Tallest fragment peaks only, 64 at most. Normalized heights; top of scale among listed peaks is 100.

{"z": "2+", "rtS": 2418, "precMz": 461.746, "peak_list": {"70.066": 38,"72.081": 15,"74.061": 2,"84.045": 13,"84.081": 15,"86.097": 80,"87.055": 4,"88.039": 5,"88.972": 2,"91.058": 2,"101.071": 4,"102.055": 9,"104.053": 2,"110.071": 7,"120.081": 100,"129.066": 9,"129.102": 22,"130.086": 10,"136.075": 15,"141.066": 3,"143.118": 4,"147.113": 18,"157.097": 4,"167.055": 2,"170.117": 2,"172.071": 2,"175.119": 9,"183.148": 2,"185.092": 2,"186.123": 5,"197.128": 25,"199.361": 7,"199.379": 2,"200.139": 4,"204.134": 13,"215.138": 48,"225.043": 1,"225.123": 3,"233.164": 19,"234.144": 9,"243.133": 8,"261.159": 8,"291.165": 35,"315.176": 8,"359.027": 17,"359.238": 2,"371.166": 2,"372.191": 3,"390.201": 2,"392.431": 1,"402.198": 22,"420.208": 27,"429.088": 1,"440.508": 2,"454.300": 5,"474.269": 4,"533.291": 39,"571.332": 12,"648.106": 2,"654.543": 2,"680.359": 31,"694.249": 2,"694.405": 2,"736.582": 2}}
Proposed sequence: EIFLESGK
Conf.: 0.99
Modified residues: none | Formula: C42H67N9O14 | Calculated mass: 921.4807 Da | Intensity explained: 68% | Backbone bonds with an ion: 6 of 7 | Neutral mass: 921.477 Da
Labelled peaks:
y1 147.113
y2 204.134
y3 291.165
y4 420.208
y5 533.291
y6 680.359
b2 243.133
b3 390.201
y1-H2O 129.102
y1-NH3 130.086
y2-H2O 186.123
y4-H2O 402.198
b2-H2O 225.123
b3-H2O 372.191
a1 102.055
a2 215.138
internal IF-CO 233.164
internal IF 261.159
imm. E-H2O 84.045
imm. K-NH3 84.081
imm. L/I 86.097
imm. F 120.081

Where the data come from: The analysed material came from Schistosoma mansoni. Recorded for this sample: material: esophageal fragment of adult worm; time: adult, 45 days after mouse infection. Proteins were proteolysed with trypsin. Tandem mass spectra were obtained on Q Exactive HF.